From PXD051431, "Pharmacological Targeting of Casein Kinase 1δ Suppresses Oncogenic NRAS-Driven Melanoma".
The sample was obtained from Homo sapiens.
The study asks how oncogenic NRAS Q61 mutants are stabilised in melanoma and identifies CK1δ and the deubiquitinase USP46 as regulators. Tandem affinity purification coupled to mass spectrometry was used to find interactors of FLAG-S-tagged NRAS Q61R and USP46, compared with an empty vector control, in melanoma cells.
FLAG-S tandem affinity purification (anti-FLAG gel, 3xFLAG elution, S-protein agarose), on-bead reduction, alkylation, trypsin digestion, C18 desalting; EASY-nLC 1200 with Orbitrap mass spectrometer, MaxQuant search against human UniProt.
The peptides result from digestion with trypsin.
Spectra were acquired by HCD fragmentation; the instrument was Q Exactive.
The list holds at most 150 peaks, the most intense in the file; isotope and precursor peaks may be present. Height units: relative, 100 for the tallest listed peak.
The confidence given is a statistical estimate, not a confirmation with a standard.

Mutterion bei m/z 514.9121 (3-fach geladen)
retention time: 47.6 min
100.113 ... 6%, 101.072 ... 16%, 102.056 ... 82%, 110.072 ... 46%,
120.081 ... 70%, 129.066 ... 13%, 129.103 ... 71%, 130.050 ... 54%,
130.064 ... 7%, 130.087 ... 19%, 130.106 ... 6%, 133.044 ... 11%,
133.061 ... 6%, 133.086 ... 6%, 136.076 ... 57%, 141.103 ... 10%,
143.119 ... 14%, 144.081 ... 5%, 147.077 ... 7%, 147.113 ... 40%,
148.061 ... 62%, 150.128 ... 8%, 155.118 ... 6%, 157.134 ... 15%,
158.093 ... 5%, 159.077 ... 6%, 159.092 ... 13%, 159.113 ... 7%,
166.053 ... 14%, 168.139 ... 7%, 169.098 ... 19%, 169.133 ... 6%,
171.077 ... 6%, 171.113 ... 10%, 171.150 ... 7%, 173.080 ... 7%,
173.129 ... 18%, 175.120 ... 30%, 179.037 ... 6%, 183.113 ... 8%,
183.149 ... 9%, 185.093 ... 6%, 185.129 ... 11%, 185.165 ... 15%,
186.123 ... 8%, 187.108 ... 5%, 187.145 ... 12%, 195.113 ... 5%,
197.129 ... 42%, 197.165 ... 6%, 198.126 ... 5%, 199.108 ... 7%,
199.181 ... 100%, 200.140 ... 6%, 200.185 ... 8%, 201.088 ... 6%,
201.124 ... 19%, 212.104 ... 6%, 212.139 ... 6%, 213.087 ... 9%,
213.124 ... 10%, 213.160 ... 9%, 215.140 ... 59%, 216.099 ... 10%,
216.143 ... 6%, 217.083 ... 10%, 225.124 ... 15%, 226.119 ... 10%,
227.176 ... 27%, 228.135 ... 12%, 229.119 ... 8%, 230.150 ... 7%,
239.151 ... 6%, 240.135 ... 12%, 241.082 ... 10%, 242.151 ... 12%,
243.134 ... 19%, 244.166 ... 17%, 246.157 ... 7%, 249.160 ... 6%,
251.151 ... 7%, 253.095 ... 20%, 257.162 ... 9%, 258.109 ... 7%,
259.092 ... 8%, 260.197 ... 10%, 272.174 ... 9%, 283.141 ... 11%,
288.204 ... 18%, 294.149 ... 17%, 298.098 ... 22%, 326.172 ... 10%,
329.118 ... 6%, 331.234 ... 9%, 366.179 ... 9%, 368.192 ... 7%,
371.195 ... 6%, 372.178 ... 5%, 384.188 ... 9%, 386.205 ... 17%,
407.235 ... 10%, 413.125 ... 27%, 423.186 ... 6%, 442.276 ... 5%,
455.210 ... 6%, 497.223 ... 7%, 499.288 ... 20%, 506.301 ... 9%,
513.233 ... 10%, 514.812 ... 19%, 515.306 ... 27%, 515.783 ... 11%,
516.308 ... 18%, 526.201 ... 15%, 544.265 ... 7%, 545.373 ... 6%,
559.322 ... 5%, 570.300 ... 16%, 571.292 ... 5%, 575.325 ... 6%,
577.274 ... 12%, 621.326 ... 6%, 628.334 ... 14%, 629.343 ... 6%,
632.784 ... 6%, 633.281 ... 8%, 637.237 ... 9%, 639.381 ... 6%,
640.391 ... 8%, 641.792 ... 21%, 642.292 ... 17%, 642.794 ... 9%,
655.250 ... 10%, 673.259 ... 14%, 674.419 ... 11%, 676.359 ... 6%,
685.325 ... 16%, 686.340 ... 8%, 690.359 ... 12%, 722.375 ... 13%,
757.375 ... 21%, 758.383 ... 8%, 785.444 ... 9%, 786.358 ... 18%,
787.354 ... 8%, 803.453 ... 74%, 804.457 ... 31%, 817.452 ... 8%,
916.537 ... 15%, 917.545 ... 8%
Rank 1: KQELEEIC[Carbamidomethyl]HDLE (high, 99%)
Modified residues: carbamidomethylation on C8 | Theoretical neutral mass: 1541.7032 Da | Error: +7.3 ppm | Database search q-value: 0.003 | Measured neutral mass: 1541.714 Da | Peptide ends: one end was not made by the enzyme
Peak identities: 102.056 = Imm-E, 120.081 = b2-H2O++, 148.061 = y1+, 130.050 = y1-H2O+, 110.072 = Imm-H, 757.375 = b6+, 641.792 = b10++, 499.288 = b4+, 243.134 = y2-H2O+, 386.205 = b3+, 642.292 = b10++ M+1, 101.072 = Imm-Q, 628.334 = b5+, 673.259 = y5+, 240.135 = b2-NH3+, 133.044 = Imm-C(cam), 513.233 = y4+, 655.250 = y5-H2O+, 642.794 = b10++ M+2, 257.162 = b2+, 758.383 = b6+ M+1, 633.281 = b10-NH3++, 368.192 = b3-H2O+, 239.151 = b2-H2O+, 629.343 = b5+ M+1, 185.093 = b3-NH3++, 632.784 = b10-H2O++